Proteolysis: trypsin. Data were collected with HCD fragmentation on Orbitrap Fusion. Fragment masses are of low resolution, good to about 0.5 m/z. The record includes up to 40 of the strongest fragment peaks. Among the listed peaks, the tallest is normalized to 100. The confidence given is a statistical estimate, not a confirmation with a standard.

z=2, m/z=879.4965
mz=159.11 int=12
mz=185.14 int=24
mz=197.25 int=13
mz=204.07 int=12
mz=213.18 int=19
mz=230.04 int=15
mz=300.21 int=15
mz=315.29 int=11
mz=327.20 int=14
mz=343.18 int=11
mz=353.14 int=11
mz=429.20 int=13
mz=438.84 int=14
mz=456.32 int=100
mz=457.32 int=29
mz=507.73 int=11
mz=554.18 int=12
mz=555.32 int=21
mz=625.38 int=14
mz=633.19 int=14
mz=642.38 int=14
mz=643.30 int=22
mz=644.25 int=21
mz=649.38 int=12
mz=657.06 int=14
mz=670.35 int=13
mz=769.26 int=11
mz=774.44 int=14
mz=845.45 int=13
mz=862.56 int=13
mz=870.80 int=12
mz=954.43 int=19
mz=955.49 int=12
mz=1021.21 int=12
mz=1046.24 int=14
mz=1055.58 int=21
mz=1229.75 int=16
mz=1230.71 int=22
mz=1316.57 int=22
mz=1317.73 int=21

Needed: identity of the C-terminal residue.
Residue: lysine (K).

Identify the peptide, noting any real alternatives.
IVSAASC(pam)TTNAIVPVLK (0.90)

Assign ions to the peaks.
* 456.32 = y4
* 555.32 = y5
* 954.43 = y9
* 1055.58 = y10
* 1229.75 = y11
* 1316.57 = y12
* 213.18 = b2
* 300.21 = b3
* 353.14 = b4-H2O
* 185.14 = a2
* 343.18 = a4
* 870.80 = prec-H2O++
* 457.32 = y4 iso1
* 955.49 = y9 iso1
* 1317.73 = y12 iso1

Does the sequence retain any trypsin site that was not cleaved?
None.

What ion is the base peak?
The signal at m/z 456.32 is annotated y4: the last 4 residues (PVLK), charge 1+.

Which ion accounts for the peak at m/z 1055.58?
The peak at m/z 1055.58 comes from y10, that is, the last 10 residues (TTNAIVPVLK), charge 1+.